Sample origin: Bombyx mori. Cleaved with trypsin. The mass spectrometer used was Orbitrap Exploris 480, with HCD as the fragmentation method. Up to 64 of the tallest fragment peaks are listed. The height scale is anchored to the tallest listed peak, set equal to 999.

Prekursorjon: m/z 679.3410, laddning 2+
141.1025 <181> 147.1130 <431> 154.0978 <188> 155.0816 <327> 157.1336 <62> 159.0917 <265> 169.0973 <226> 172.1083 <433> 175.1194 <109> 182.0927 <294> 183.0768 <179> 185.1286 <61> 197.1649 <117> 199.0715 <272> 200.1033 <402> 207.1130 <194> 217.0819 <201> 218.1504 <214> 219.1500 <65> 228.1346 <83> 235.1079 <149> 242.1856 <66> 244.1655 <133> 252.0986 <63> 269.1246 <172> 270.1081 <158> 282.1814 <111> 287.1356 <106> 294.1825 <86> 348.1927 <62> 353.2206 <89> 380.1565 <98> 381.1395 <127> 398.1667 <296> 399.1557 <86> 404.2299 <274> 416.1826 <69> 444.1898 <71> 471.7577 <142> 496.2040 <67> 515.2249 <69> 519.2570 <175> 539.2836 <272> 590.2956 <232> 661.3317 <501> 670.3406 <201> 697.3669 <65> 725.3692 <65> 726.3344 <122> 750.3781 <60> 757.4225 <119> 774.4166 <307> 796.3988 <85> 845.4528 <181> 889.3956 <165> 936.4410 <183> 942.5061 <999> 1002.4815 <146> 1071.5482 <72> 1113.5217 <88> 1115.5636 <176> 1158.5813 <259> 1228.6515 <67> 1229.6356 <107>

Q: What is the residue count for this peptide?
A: A total of 13 residues.

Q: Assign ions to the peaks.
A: 942.5061 = y9; 661.3317 = y6; 172.1083 = a2; 147.1130 = y1; 200.1033 = b2; 774.4166 = y7; 398.1667 = b4-H2O; 182.0927 = b2-H2O; 404.2299 = y3; 199.0715 = internal-SE-H2O; 539.2836 = internal-PALAAD; 159.0917 = immonium W; 1158.5813 = y11; 590.2956 = y5; 169.0973 = internal-PA; 218.1504 = y2; 217.0819 = internal-SE; 670.3406 = p-H2O 2+; 936.4410 = b10-H2O; 141.1025 = internal-PA-CO; 845.4528 = y8; 183.0768 = b2-NH3; 519.2570 = y4; 269.1246 = b3-H2O; 270.1081 = b3-NH3; 471.7577 = y9 2+; 282.1814 = internal-PAL; 287.1356 = b3; 353.2206 = internal-PALA; 399.1557 = b4-NH3; 1071.5482 = y10; 444.1898 = internal-AADW; 416.1826 = b4; 496.2040 = b5-NH3; 157.1336 = internal-AL-CO; 185.1286 = internal-AL; 750.3781 = b8-H2O

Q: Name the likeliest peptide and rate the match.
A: QASEPALAADWAK (prob. 0.99)
Probably co-isolated: KLILYSTDEFK, 2+, precursor 678.87. Ions: 242.1856 = b2; 294.1825 = y2; 726.3344 = y6; 889.3956 = y7; 1002.4815 = y8; 1115.5636 = y9; 1228.6515 = y10